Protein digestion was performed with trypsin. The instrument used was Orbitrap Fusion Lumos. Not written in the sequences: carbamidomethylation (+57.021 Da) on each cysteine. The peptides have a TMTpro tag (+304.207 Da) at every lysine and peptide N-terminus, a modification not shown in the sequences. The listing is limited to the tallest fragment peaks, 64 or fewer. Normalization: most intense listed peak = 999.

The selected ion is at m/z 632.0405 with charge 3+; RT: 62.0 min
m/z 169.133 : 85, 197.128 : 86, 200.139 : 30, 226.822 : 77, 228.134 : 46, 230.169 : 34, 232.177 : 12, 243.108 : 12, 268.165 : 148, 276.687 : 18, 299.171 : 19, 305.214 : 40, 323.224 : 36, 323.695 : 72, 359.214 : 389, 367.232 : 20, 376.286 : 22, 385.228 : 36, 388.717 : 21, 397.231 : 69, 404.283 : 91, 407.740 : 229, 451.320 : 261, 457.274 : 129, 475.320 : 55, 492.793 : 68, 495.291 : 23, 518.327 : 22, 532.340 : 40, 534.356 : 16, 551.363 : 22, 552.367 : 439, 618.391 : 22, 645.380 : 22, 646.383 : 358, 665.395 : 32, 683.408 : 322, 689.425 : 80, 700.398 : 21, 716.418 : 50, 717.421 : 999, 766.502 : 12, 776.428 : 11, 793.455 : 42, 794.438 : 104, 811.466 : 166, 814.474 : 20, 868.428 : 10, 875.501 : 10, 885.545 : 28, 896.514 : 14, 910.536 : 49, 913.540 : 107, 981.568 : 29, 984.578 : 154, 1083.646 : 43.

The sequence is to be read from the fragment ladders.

Neutral precursor mass: 1893.100 Da, from m/z 632.0405 at charge 3+.

The y series is read from the C-terminus and starts from water plus a proton (19.018):
y1 451.320: +432.302 = K(+304.21)
y2 552.367: +101.047 = T
y3 683.408: +131.041 = M
y4 811.466: +128.058 = Q
y5 910.536: +99.070 = V
y6 981.568: +71.032 = A
Delta (MH+ - last y): 912.54 = unidentified residues

Start at 1.007 (a proton) and follow the b series from the N-terminus:
b1 404.283: +403.276 = V with the terminal +304.21
b2 475.320: +71.037 = A
b3 532.340: +57.020 = G
b4 646.383: +114.043 = N
b5 717.421: +71.038 = A
b6 814.474: +97.053 = P
b7 913.540: +99.066 = V
b8 984.578: +71.038 = A
b9 1083.646: +99.068 = V

Match = VAGNAPVAVQMTK, mass (calc.) = 1893.100 Da.

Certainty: firm, 99%
Fragment ions: {"b5": 717.42, "y2": 552.37, "b4": 646.38, "y3": 683.41, "y1": 451.32, "y4": 811.47, "b8": 984.58, "internal APV": 268.17, "b7": 913.54, "y4-NH3": 794.44, "b1": 404.28, "internal PV": 197.13, "internal PV-CO": 169.13, "a5": 689.43, "y4-H2O(2+)": 397.23, "b2": 475.32, "y5": 910.54, "internal VQ": 228.13, "b9": 1083.65, "y4-H2O": 793.46, "tag ion": 305.21, "b3": 532.34, "y3-H2O": 665.40, "internal VQ-CO": 200.14, "y6": 981.57, "a7": 885.55, "internal PVAVQ": 495.29, "a1": 376.29, "a4": 618.39, "b5-NH3": 700.40, "b6": 814.47, "internal PVAV": 367.23, "internal AVQ": 299.17, "y2(2+)": 276.69, "y2-H2O": 534.36, "b7-NH3": 896.51, "internal AGN": 243.11}